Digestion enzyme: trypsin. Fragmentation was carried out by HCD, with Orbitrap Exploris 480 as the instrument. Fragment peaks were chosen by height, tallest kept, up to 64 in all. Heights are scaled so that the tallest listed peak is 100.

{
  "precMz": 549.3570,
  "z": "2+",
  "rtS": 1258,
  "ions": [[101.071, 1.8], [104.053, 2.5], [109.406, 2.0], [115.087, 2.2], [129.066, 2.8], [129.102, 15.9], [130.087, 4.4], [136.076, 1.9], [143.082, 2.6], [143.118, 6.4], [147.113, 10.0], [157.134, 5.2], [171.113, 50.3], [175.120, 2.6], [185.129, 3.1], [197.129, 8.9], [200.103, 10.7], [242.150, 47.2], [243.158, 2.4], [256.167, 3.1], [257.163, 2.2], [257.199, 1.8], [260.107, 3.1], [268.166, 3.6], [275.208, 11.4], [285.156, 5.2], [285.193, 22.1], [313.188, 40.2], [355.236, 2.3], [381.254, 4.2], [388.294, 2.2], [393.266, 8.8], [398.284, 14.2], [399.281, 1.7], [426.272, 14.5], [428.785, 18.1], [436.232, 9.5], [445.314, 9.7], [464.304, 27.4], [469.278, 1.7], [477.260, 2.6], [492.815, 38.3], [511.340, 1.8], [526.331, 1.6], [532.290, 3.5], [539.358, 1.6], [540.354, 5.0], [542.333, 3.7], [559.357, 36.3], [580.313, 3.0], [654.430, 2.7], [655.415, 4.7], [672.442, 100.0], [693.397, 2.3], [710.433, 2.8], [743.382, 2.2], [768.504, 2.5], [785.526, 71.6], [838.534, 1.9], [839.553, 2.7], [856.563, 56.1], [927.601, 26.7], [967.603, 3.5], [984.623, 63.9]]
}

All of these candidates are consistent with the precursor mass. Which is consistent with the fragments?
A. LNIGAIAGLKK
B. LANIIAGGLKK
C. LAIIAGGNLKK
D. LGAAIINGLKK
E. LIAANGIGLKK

Select D (LGAAIINGLKK).

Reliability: high, 99%
Explained peaks:
y1: 147.113
y2: 275.208
y3: 388.294
y4: 445.314
y5: 559.357
y6: 672.442
y7: 785.526
y7(2+): 393.266
y8: 856.563
y8(2+): 428.785
y9: 927.601
y9(2+): 464.304
y10: 984.623
y10(2+): 492.815
b2: 171.113
b3: 242.150
b4: 313.188
b5: 426.272
b6: 539.358
y1-H2O: 129.102
y1-NH3: 130.087
y2-H2O: 257.199
y5-NH3: 542.333
y6-NH3: 655.415
y7-NH3: 768.504
y10-NH3: 967.603
b8-NH3: 693.397
a2: 143.118
a4: 285.193
precursor-H2O(2+): 540.354
int(GA-CO): 101.071
int(AA-CO): 115.087
int(GA): 129.066
int(AA): 143.082
int(AI-CO): 157.134
int(AI): 185.129
int(GAA): 200.103
int(AAI): 256.167
int(ING): 285.156